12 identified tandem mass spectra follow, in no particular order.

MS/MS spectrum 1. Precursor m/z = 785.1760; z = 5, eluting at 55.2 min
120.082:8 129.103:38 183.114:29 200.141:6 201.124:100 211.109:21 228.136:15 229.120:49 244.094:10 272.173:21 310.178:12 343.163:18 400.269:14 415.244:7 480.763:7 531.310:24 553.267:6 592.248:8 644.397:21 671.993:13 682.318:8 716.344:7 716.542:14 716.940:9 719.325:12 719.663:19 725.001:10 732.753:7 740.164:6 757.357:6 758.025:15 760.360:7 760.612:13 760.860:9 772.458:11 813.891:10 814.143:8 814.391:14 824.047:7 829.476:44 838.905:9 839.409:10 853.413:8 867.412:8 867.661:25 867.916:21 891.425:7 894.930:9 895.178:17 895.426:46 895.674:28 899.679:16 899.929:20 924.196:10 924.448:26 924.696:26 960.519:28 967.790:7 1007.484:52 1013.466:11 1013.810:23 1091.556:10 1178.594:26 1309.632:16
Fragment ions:
mz,ion
272.173,y2 +PR
400.269,y3 +K
531.310,y4 +M
644.397,y5 +L
772.458,y6 +Q
829.476,y7 +G
415.244,y7 2+
960.519,y8 +M
480.763,y8 2+
1091.556,y9 +M
1178.594,y10 +S
1309.632,y11 +M
894.930,y16 2+
1007.484,y18 2+ +PQ
671.993,y18 3+
853.413,y23 3+
967.790,y26 3+ +DLD
1013.466,y27 3+ +H
229.120,b2 +EV
760.860,y13-NH3 2+
211.109,b2-H2O
310.178,b3-H2O
553.267,b5-H2O
201.124,a2
200.141,internal AK
228.136,internal VQ
244.094,internal QD
343.163,internal VQD
592.248,internal PQGGHD
Call: EVVQDVTLHDLDC(+57.02)ANAKPQGGHDIMSMMGQLMKPR
Match probability: 0.90
Alternatives: none in contention
Theoretical neutral mass: 3920.8464 Da
Organism: Trichoplusia ni

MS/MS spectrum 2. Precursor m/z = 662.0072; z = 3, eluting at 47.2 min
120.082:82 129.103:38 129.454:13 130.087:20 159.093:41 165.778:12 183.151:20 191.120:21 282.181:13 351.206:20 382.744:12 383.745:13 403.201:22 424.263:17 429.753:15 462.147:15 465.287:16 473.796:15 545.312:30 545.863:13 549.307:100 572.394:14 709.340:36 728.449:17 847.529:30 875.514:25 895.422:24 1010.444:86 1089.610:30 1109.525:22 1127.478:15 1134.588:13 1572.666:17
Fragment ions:
mz,ion
351.206,y3 +GFK
549.307,y5 +PT
709.340,y6 +C(+57.02)
895.422,y7 +W
1010.444,y8 +D
1109.525,y9 +V
728.449,b6
875.514,b7 +F
1089.610,b9 +VD
545.312,b9 2+
129.103,y1-H2O
130.087,y1-NH3
429.753,b7-NH3 2+
847.529,a7
403.201,internal PTGF
462.147,internal DWC(+57.02)
120.082,imm F
159.093,imm W
Call: TKRTIQFVDWC(+57.02)PTGFK
Match probability: 0.90
Alternatives: none in contention
Theoretical neutral mass: 1983.0037 Da

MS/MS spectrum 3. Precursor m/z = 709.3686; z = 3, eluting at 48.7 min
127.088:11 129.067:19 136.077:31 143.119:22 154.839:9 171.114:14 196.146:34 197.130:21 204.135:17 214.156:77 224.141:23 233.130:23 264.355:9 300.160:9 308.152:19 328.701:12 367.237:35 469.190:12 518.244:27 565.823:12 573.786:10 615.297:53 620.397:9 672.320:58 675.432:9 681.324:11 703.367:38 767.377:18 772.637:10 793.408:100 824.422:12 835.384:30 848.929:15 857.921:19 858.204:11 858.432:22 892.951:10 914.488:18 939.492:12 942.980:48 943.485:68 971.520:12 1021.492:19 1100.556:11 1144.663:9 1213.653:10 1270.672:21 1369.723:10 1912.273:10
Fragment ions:
mz,ion
204.135,y2 +GK
518.244,y5 +PGC(+57.02)
615.297,y6 +P
308.152,y6 2+
672.320,y7 +G
835.384,y8 +Y
793.408,y15 2+
857.921,y16 2+ +E
942.980,y18 2+ +GI
848.929,y16-H2O 2+
224.141,b2-H2O
214.156,a2
703.367,prec-H2O 3+
143.119,internal IG-CO
171.114,internal IG
300.160,internal GIE
469.190,internal PPGC(+57.02)G
620.397,internal PPRGVL
136.077,imm Y
943.485,y18 2+ isotope
Call: QIGIEPPRGVLMYGPPGC(+57.02)GK
Match probability: 0.90
Alternatives: none in contention
Theoretical neutral mass: 2125.0813 Da
Organism: Trichoplusia ni

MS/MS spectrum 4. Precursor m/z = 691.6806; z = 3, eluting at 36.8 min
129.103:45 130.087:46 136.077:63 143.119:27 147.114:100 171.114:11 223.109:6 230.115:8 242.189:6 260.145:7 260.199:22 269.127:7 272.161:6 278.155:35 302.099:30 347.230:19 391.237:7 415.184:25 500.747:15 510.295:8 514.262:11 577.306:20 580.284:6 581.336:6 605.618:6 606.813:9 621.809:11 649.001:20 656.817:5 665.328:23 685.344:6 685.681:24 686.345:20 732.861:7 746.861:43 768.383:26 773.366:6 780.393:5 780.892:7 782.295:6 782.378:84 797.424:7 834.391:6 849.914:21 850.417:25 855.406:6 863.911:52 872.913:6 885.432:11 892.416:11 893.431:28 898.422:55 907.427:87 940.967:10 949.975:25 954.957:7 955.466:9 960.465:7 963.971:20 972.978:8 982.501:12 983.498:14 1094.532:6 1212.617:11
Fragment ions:
mz,ion
147.114,y1 +K
260.199,y2 +I
347.230,y3 +S
510.295,y4 +Y
581.336,y5 +A
960.465,y8 +ESY
780.393,y13 2+
514.262,b4
500.747,b8 2+
621.809,b10 2+ +LE
665.328,b11 2+ +S
746.861,b12 2+ +Y
782.378,b13 2+ +A
863.911,b14 2+ +Y
907.427,b15 2+ +S
963.971,b16 2+ +I
129.103,y1-H2O
130.087,y1-NH3
242.189,y2-H2O
269.127,b2-NH3
656.817,b11-NH3 2+
773.366,b13-H2O 2+
898.422,b15-H2O 2+
954.957,b16-H2O 2+
685.681,prec-H2O 3+
136.077,imm Y
780.892,y13 2+ isotope
955.466,b16-H2O 2+ isotope
Call: ERVESRNELESYAYSIK
Match probability: 0.99
Alternatives: none in contention
Theoretical neutral mass: 2072.0174 Da

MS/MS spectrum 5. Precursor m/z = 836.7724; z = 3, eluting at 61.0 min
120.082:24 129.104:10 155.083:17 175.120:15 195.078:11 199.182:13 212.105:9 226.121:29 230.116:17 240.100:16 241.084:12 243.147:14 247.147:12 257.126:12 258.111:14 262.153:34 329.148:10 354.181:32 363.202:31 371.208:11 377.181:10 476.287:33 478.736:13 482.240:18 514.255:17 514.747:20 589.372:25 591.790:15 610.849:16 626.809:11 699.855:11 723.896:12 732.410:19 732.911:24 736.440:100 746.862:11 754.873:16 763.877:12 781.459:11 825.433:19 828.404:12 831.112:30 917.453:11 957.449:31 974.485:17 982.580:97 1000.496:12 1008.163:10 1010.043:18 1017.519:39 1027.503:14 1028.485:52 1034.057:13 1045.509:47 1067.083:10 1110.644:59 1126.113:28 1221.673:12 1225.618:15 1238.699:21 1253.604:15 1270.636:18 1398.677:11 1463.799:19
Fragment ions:
mz,ion
175.120,y1 +R
363.202,y3 +ST
476.287,y4 +L
589.372,y5 +L
736.440,y6 +F
982.580,y8 +FV
1110.644,y9 +Q
1238.699,y10 +Q
732.410,y13 2+ +PGA
1034.057,y18 2+
1126.113,y20 2+ +AI
258.111,b2 +QE
329.148,b3 +A
974.485,b8
1045.509,b9 +A
1270.636,b12 +PGA
1398.677,b13 +Q
763.877,b14 2+ +Q
1221.673,y10-NH3
610.849,y10-H2O 2+
723.896,y13-NH3 2+
240.100,b2-H2O
241.084,b2-NH3
957.449,b8-NH3
478.736,b8-H2O 2+
1027.503,b9-H2O
1028.485,b9-NH3
514.255,b9-H2O 2+
514.747,b9-NH3 2+
591.790,b11-NH3 2+
1253.604,b12-NH3
626.809,b12-H2O 2+
754.873,b14-H2O 2+
828.404,b15-H2O 2+
230.116,a2
1017.519,a9
155.083,internal PG
226.121,internal APG
247.147,internal FV
257.126,internal QQ
354.181,internal PGAQ
482.240,internal PGAQQ
120.082,imm F
732.911,y13 2+ isotope
Call: QEAIDRFNAPGAQQFVFLLSTR
Match probability: 0.99
Alternatives: none in contention
Theoretical neutral mass: 2507.2921 Da
Organism: Trichoplusia ni

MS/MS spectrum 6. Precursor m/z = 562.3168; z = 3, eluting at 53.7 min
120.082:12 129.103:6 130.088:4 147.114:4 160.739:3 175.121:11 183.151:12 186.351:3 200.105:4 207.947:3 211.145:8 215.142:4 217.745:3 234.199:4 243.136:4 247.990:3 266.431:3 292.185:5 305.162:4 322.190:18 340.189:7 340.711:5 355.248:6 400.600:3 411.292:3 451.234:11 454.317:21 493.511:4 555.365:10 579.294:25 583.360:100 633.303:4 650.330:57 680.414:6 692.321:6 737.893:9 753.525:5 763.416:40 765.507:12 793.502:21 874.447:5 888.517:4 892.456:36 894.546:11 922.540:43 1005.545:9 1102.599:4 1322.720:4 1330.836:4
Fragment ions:
mz,ion
175.121,y1 +R
322.190,y2 +F
451.234,y3 +E
579.294,y4 +Q
650.330,y5 +A
763.416,y6 +L
892.456,y7 +E
1005.545,y8 +L
1102.599,y9 +P
355.248,b3 +RVV
454.317,b4 +V
583.360,b5 +E
292.185,b5 2+
680.414,b6 +P
340.711,b6 2+
793.502,b7 +L
922.540,b8 +E
305.162,y2-NH3
633.303,y5-NH3
874.447,y7-H2O
555.365,a5
765.507,a7
894.546,a8
183.151,internal PL-CO
200.105,internal AQ
211.145,internal PL
215.142,internal LE-CO
243.136,internal LE
340.189,internal EPL
120.082,imm F
Call: RVVVEPLELAQEFR
Match probability: 0.99
Alternatives: none in contention
Theoretical neutral mass: 1683.9308 Da
Organism: Trichoplusia ni

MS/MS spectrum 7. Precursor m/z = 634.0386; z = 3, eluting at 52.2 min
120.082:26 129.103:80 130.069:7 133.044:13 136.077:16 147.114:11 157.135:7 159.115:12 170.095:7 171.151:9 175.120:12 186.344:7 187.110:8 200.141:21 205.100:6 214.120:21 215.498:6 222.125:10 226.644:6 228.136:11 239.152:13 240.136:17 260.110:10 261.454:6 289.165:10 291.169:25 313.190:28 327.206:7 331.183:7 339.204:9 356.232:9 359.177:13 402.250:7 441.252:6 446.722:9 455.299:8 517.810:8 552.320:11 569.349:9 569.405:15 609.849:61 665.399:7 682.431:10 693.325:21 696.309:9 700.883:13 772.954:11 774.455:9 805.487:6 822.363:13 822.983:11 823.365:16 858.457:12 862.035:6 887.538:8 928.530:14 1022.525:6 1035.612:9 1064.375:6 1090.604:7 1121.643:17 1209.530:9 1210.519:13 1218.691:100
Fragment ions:
mz,ion
147.114,y1 +K
291.169,y3 +SG
774.455,y7
887.538,y8 +I
517.810,y9 2+ +F
1121.643,y10 +S
1218.691,y11 +P
609.849,y11 2+
772.954,y14 2+ +VNI
356.232,b3 +KQV
455.299,b4 +V
569.349,b5 +N
682.431,b6 +I
805.487,b14 2+
129.103,y1-H2O
187.110,y2-NH3
239.152,b2-H2O
240.136,b2-NH3
339.204,b3-NH3
552.320,b5-NH3
665.399,b6-NH3
200.141,internal QV-CO
214.120,internal VN
228.136,internal QV
313.190,internal VVN
327.206,internal QVV
441.252,internal QVVN
120.082,imm F
Call: KQVVNIPSFIVRLDSGK
Match probability: 0.99
Alternatives: none in contention
Theoretical neutral mass: 1899.0942 Da
Organism: Trichoplusia ni

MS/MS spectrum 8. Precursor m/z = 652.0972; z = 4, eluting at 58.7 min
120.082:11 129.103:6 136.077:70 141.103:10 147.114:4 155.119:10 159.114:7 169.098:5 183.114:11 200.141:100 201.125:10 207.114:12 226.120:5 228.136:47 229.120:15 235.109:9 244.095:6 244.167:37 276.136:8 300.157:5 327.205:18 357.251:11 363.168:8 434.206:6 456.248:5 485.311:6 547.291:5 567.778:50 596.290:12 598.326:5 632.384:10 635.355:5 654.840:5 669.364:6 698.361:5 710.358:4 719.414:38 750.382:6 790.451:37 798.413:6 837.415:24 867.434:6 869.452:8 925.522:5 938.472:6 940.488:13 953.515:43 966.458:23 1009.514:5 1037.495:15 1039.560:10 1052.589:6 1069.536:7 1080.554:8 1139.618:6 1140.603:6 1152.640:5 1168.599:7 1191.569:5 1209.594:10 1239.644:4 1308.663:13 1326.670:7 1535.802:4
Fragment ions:
mz,ion
147.114,y1 +K
244.167,y2 +P
357.251,y3 +L
485.311,y4 +Q
632.384,y5 +F
719.414,y6 +S
790.451,y7 +A
953.515,y8 +Y
1052.589,y9 +V
1139.618,y10 +S
228.136,b2 +NI
327.205,b3 +V
456.248,b4 +E
598.326,b6 +AA
669.364,b7 +A
1039.560,b10 +VRD
1152.640,b11 +I
129.103,y1-H2O
1535.802,b15-H2O
200.141,a2
201.125,internal VE-CO
207.114,internal YA-CO
229.120,internal VE
235.109,internal YA
244.095,internal NE
276.136,internal FQ
300.157,internal VEA
363.168,internal SFQ
434.206,internal ASFQ
120.082,imm F
136.077,imm Y
Call: NIVEAAAVRDINEASVYASFQLPK
Match probability: 0.99
Alternatives: none in contention
Theoretical neutral mass: 2604.3548 Da
Organism: Trichoplusia ni

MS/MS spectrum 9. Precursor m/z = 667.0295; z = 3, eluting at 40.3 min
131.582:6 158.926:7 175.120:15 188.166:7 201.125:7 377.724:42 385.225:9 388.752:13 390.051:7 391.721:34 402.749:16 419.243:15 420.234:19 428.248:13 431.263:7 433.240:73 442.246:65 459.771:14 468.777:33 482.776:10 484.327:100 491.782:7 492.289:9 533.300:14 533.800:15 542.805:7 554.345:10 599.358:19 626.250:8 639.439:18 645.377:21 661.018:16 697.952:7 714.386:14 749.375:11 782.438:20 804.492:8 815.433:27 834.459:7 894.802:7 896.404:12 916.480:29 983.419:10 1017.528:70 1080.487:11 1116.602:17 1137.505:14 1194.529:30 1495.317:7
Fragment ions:
mz,ion
175.120,y1 +R
484.327,y4 +PVI
599.358,y5 +D
714.386,y6 +D
815.433,y7 +T
916.480,y8 +T
1017.528,y9 +T
1116.602,y10 +V
385.225,b3 +IDR
645.377,b5 +IF
782.438,b6 +H
391.721,b6 2+
442.246,b7 2+ +T
491.782,b8 2+ +V
433.240,b7-H2O 2+
482.776,b8-H2O 2+
533.300,b9-H2O 2+
749.375,b13-H2O 2+
201.125,a2
533.800,b9-H2O 2+ isotope
Call: IDRIFHTVTTTDDPVIR
Match probability: 0.90
Alternatives: none in contention
Theoretical neutral mass: 1998.0534 Da
Organism: Trichoplusia ni

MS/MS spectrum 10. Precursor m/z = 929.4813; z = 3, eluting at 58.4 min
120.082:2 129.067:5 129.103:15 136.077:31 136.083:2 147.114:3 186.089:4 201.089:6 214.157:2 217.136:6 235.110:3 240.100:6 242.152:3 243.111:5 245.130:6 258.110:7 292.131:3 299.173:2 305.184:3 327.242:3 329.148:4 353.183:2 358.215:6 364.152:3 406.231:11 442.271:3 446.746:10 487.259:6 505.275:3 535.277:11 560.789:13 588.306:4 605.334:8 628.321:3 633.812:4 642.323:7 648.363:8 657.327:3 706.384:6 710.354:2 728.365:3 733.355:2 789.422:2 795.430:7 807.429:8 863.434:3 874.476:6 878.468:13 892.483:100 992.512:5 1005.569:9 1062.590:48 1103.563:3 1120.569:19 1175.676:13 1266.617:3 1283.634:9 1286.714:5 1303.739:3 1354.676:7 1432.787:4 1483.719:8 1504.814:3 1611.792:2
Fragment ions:
mz,ion
147.114,y1 +K
305.184,y3 +SA
406.231,y4 +T
535.277,y5 +E
648.363,y6 +L
795.430,y7 +F
892.483,y8 +P
446.746,y8 2+
1005.569,y9 +I
1062.590,y10 +G
1175.676,y11 +L
1303.739,y12 +Q
1432.787,y13 +E
327.242,b3 +KVV
442.271,b4 +D
605.334,b5 +Y
706.384,b6 +T
807.429,b7 +T
878.468,b8 +A
992.512,b9 +N
1120.569,b10 +Q
560.789,b10 2+
1283.634,b11 +Y
642.323,b11 2+
1354.676,b12 +A
1483.719,b13 +E
1611.792,b14 +Q
129.103,y1-H2O
874.476,y8-H2O
1286.714,y12-NH3
588.306,b5-NH3
789.422,b7-H2O
1266.617,b11-NH3
633.812,b11-NH3 2+
733.355,b13-H2O 2+
186.089,internal AN
201.089,internal AE
214.157,internal QL-CO
217.136,internal PF-CO
235.110,internal YA
240.100,internal EQ-H2O
242.152,internal QL
243.111,internal NQ
245.130,internal PF
258.110,internal EQ
292.131,internal QY
299.173,internal QLG
329.148,internal AEQ
358.215,internal IPF
364.152,internal YAE
487.259,internal PFLE
120.082,imm F
136.077,imm Y
Call: KVVDYTTANQYAEQLGIPFLETSAK
Match probability: 0.99
Alternatives: none in contention
Theoretical neutral mass: 2785.4174 Da
Organism: Trichoplusia ni

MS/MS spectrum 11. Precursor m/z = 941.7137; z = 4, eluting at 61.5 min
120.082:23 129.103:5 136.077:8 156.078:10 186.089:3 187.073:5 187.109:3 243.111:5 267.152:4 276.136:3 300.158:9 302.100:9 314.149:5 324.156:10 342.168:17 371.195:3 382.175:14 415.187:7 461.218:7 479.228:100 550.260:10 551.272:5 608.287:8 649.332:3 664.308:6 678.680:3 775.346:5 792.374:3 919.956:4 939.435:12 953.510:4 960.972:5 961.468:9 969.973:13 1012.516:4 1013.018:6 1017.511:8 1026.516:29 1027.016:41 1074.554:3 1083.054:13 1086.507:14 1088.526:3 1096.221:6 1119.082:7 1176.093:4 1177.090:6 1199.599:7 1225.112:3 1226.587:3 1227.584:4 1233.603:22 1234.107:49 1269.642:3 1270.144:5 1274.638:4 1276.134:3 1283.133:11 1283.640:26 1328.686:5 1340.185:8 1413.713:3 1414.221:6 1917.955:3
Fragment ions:
mz,ion
156.078,y1 +H
382.175,y3 +PE
479.228,y4 +P
664.308,y6 +NA
792.374,y7 +Q
939.435,y8 +F
1086.507,y9 +F
1199.599,y10 +I
550.260,b5
649.332,b6 +V
969.973,b18 2+
1026.516,b19 2+ +I
1083.054,b20 2+ +I
1176.093,b22 2+ +AD
1233.603,b23 2+ +D
1283.133,b24 2+ +V
461.218,y4-H2O
775.346,y7-NH3
960.972,b18-H2O 2+
961.468,b18-NH3 2+
1017.511,b19-H2O 2+
1074.554,b20-NH3 2+
1274.638,b24-NH3 2+
186.089,internal GQ
187.073,internal GE
243.111,internal QN
276.136,internal FQ
300.158,internal IAD
302.100,internal ADD
314.149,internal QNA
324.156,internal PPE
415.187,internal IADD
120.082,imm F
136.077,imm Y
1027.016,b19 2+ isotope
1234.107,b23 2+ isotope
1283.640,b24 2+ isotope
Call: LSYGEVKMDDGQVRTASTIIADDVIFFQNAPPEH
Match probability: 0.90
Alternatives: none in contention
Theoretical neutral mass: 3762.8199 Da
Organism: Trichoplusia ni

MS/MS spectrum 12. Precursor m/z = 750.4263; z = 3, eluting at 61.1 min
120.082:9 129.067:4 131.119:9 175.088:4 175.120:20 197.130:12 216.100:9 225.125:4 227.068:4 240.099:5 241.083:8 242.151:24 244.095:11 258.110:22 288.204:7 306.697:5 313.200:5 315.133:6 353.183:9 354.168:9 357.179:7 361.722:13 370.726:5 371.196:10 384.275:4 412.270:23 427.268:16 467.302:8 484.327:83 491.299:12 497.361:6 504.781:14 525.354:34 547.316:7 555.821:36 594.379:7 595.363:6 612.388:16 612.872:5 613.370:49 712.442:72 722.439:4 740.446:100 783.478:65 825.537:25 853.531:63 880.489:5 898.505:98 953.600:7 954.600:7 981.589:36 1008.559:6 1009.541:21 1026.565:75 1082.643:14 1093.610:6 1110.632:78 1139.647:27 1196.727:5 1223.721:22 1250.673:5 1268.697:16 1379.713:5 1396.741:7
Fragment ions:
mz,ion
175.120,y1 +R
288.204,y2 +L
484.327,y4 +PV
613.370,y5 +E
712.442,y6 +V
783.478,y7 +A
898.505,y8 +D
1026.565,y9 +Q
1139.647,y10 +L
1268.697,y11 +E
1396.741,y12 +Q
313.200,b3 +RGV
412.270,b4 +V
525.354,b5 +L
612.388,b6 +S
306.697,b6 2+
740.446,b7 +Q
370.726,b7 2+
853.531,b8 +L
427.268,b8 2+
981.589,b9 +Q
491.299,b9 2+
1110.632,b10 +E
555.821,b10 2+
1223.721,b11 +L
467.302,y4-NH3
880.489,y8-H2O
1008.559,y9-H2O
1009.541,y9-NH3
504.781,y9-H2O 2+
1250.673,y11-H2O
1379.713,y12-NH3
594.379,b6-H2O
595.363,b6-NH3
722.439,b7-H2O
361.722,b7-H2O 2+
1093.610,b10-NH3
384.275,a4
497.361,a5
825.537,a8
953.600,a9
1082.643,a10
197.130,internal PV
216.100,internal SQ
240.099,internal QE-H2O
242.151,internal QL
244.095,internal QD
258.110,internal QE
315.133,internal QDA
353.183,internal LQE-H2O
357.179,internal LQD
371.196,internal LQE
954.600,a9 isotope
Call: RGVVLSQLQELQDAVEPVLR
Match probability: 0.99
Alternatives: none in contention
Theoretical neutral mass: 2248.2539 Da
Organism: Trichoplusia ni

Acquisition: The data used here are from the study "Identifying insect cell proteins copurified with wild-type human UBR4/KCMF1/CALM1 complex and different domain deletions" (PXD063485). Taxon: Trichoplusia ni. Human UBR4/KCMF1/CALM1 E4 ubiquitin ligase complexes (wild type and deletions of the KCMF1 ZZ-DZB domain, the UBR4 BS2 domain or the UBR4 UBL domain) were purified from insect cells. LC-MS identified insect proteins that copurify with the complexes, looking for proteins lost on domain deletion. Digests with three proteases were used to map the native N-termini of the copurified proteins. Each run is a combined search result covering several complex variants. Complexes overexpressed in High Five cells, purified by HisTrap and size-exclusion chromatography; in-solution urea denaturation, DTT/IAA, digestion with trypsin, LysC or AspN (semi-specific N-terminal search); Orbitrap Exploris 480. Experimental condition: strain: High Five cells; material: purified recombinant human UBR4/KCMF1/CALM1 complex with copurified insect proteins; extract: HisTrap affinity and size-exclusion purification. Peptides were generated by digestion with trypsin. Spectra were recorded on Orbitrap Exploris 480 using HCD fragmentation.